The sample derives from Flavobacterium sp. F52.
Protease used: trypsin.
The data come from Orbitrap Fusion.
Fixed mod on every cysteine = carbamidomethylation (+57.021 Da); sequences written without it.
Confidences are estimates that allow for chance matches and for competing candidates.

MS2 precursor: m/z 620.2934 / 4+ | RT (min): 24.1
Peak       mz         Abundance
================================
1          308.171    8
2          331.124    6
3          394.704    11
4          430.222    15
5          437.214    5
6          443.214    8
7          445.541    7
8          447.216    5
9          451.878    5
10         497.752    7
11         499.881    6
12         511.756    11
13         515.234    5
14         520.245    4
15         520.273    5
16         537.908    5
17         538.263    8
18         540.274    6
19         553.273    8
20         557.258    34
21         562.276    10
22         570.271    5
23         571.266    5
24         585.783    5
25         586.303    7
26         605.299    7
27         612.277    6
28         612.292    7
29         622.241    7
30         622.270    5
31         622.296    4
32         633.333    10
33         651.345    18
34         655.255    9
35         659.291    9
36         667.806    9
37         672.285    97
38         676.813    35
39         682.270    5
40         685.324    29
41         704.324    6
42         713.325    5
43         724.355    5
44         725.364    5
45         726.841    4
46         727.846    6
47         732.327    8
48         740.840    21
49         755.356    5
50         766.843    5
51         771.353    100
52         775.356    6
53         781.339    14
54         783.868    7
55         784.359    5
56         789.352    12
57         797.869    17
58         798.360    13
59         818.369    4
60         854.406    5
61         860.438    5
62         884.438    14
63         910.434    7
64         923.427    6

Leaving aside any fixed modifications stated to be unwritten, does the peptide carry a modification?
None.

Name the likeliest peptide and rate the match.
GHLETIHAYTNDQNLVDNMHR (prob. 99%)

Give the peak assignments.
| m/z | ion |
|---|---|
| 308.171 | b3 |
| 331.124 | internal TND |
| 394.704 | b7^2 |
| 430.222 | b8^2 |
| 437.214 | b4 |
| 443.214 | y3 |
| 511.756 | b9^2 |
| 520.245 | b5-H2O |
| 538.263 | b5 |
| 553.273 | b10-H2O^2 |
| 557.258 | y4 |
| 562.276 | b10^2 |
| 612.277 | y10-H2O^2 |
| 633.333 | b6-H2O |
| 651.345 | b6 |
| 655.255 | y5-NH3 |
| 667.806 | b12-H2O^2 |
| 672.285 | y5 |
| 676.813 | b12^2 |
| 732.327 | b13-NH3^2 |
| 740.840 | b13^2 |
| 771.353 | y6 |
| 789.352 | b14-NH3^2 |
| 797.869 | b14^2 |
| 854.406 | b15^2 |
| 884.438 | y7 |

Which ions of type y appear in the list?
y3, y4, y5, y6 and y7.

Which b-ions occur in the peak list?
b3, b4, b5, b6, b7, b8, b9, b10, b12, b13, b14 and b15.

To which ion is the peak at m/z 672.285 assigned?
Identity of m/z 672.285: y5 - the last 5 residues (DNMHR), charge 1+.